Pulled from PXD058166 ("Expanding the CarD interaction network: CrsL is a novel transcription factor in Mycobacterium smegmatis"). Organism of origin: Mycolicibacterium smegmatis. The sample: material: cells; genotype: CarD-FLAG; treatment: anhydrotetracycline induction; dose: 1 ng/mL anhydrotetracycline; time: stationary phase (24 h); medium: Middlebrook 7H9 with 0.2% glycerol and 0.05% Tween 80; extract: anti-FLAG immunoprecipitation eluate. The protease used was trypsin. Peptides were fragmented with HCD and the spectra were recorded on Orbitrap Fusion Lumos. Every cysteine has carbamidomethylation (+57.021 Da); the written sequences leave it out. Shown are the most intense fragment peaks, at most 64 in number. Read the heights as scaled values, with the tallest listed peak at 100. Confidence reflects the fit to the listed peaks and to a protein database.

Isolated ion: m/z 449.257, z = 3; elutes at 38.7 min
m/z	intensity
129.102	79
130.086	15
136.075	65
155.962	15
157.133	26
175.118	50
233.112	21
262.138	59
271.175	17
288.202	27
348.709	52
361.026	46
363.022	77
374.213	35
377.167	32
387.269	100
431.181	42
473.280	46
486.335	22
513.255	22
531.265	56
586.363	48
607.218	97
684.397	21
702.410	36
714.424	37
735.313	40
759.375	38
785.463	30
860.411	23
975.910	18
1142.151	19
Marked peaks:
175.118	y1
288.202	y2
387.269	y3
486.335	y4
702.410	y6
531.265	b4
759.375	b6
271.175	y2-17
684.397	y6-18
513.255	b4-18
Shortlist:
* RWSTLDTVVLR (confident, 99%)
Elemental formula: C60H100N18O17; Theoretical neutral mass: 1344.7514 Da; Matched intensity: 30%; Cleavages seen: 7 of 10; Taxon: Mycolicibacterium smegmatis; Residues the ladder does not order: R1-T4